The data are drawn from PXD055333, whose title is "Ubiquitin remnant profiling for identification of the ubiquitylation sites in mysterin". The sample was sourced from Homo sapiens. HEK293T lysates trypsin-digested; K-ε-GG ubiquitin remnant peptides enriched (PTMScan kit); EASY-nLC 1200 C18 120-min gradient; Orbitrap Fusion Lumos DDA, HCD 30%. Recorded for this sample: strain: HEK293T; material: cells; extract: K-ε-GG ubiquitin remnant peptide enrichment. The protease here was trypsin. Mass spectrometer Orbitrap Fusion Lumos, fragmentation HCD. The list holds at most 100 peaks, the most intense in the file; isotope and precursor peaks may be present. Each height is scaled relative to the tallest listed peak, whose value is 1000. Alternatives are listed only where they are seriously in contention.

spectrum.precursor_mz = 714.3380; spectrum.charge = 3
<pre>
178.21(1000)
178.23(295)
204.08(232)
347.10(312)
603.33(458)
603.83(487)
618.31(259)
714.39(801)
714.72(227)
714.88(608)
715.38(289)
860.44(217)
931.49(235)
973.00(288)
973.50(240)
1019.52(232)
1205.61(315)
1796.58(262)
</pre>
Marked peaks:
| m/z | ion |
|---|---|
| 347.10 | b3 |
| 618.31 | y6 |
| 931.49 | y8 |
| 204.08 | a2 |
| 860.44 | y7 |
Putative peptide: C[Carbamidomethyl]ADYVVTGAWSAK[GG]AAEEAK, probability 0.60 / other, probability 0.40
Precursor neutral mass: 2139.992 Da